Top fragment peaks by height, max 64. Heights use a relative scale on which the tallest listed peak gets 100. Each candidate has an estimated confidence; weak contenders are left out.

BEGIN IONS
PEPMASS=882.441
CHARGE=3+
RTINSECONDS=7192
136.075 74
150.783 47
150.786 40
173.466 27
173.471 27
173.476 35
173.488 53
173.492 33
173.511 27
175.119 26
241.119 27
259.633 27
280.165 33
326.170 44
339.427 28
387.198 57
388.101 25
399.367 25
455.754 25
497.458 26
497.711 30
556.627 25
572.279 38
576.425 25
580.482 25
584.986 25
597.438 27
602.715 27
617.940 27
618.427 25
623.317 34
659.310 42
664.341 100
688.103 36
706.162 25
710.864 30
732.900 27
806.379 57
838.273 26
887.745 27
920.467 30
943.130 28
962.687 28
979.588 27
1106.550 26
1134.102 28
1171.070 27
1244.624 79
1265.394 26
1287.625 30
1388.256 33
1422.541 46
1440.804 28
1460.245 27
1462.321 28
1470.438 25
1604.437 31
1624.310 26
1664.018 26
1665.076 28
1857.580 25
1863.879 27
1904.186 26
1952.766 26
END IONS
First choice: HIQDGLPLSYYNPLDLFSGQPDR, probability 0.90
Cleavages seen: 8 of 22
Taxon: Chlamydomonas reinhardtii
Order not shown by the fragments: H1-L6, P7-Y11, P13-L16, G19-Q20, P21-D22
Identified fragments:
immonium Y 136.075
y1 175.119
PLD internal 326.170
y3 387.198
y5 572.279
y6 659.310
b6 664.341
y7 806.379
b16 2+ 920.467
y11 1244.624
b11 1287.625

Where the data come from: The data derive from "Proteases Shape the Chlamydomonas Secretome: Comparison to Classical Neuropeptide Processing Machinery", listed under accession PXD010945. The sample was prepared from Chlamydomonas reinhardtii. Recorded for this sample: material: soluble secretome of mating gametes; extract: SDS-PAGE gel slice, tryptic digest. The peptides result from digestion with trypsin. Instrument = Orbitrap Fusion.